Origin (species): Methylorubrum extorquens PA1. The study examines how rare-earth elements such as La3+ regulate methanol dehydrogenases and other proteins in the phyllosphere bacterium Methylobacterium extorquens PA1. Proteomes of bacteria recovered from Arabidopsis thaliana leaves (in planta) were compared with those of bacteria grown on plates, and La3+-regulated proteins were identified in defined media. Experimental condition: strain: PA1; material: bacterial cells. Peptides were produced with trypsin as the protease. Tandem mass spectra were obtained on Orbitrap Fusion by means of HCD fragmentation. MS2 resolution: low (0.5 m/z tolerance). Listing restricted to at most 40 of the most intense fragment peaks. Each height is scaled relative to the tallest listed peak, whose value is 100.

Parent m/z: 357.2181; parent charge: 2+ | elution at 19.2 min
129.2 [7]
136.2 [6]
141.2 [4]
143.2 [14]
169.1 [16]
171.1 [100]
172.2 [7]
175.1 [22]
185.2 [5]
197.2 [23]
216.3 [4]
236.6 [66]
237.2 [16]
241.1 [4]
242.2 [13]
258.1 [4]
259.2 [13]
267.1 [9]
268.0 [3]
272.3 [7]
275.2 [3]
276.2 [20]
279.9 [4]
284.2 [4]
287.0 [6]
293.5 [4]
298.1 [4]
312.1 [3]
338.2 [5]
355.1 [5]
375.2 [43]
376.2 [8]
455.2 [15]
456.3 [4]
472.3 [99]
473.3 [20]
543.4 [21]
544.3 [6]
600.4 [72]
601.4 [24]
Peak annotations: 175.1 [y1+], 276.2 [y2+], 375.2 [y3+], 472.3 [y4+], 236.6 [y4++], 543.4 [y5+], 272.3 [y5++], 600.4 [y6+], 171.1 [b2+], 242.2 [b3+], 259.2 [y2-NH3+], 455.2 [y4-NH3+], 143.2 [a2+], 376.2 [y3+ isotope], 456.3 [y4-NH3+ isotope], 473.3 [y4+ isotope], 544.3 [y5+ isotope], 601.4 [y6+ isotope]
Candidate peptides:
1) LGAPVTR: 99%
Modifications: none; Chemical formula: C31H56N10O9; Calculated mass: 712.4232 Da; Mass error: -2.1 ppm; Explained intensity: 80%; Backbone bonds with an ion: 6 of 6; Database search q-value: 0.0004; Stretches of unproven order: none